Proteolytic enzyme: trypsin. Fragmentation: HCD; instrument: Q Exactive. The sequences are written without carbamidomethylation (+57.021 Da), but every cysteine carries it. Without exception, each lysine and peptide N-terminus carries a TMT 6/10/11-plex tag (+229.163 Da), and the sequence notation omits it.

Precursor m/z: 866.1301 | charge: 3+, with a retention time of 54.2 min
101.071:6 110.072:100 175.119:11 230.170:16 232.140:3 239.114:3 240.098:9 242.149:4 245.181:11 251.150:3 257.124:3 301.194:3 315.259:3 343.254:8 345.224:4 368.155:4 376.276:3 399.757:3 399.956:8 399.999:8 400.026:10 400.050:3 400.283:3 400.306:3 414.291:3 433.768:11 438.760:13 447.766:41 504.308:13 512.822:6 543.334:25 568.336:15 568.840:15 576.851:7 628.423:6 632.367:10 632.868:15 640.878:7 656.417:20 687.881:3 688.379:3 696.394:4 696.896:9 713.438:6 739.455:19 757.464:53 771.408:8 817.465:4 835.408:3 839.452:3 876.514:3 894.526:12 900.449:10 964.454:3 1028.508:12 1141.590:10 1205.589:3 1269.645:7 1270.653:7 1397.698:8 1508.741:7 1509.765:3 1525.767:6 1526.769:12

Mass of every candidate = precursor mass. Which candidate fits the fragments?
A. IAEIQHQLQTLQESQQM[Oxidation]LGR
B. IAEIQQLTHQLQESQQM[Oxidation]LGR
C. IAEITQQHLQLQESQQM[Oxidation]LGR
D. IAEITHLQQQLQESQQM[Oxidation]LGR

Best fit: D
Matched fragment ions of the b and y series: 11 for A, 12 for B, 13 for C and 17 for D.

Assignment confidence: near certain
Fragment ions: imm. Q 101.07, imm. H 110.07, y1 175.12, tag ion 230.17, y2 232.14, internal TH 239.11, internal LQ 242.15, internal HL 251.15, internal QQ 257.12, a1 315.26, b1 343.25, y3 345.22, b2 414.29, b6-H2O++ 438.76, b6++ 447.77, b7++ 504.31, b3 543.33, b8++ 568.34, b8++ iso1 568.84, a4 628.42, b9++ 632.37, b9++ iso1 632.87, b4 656.42, b10-NH3++ 687.88, b10-NH3++ iso1 688.38, b10++ 696.39, b5-H2O 739.46, b5 757.46, y7-CH4SO 771.41, y7 835.41, b6-H2O 876.51, b6 894.53, y8-CH4SO 900.45, y8 964.45, y9-CH4SO 1028.51, y10-CH4SO 1141.59, y10 1205.59, y11-CH4SO 1269.65, y11-CH4SO iso1 1270.65, y13-CH4SO 1525.77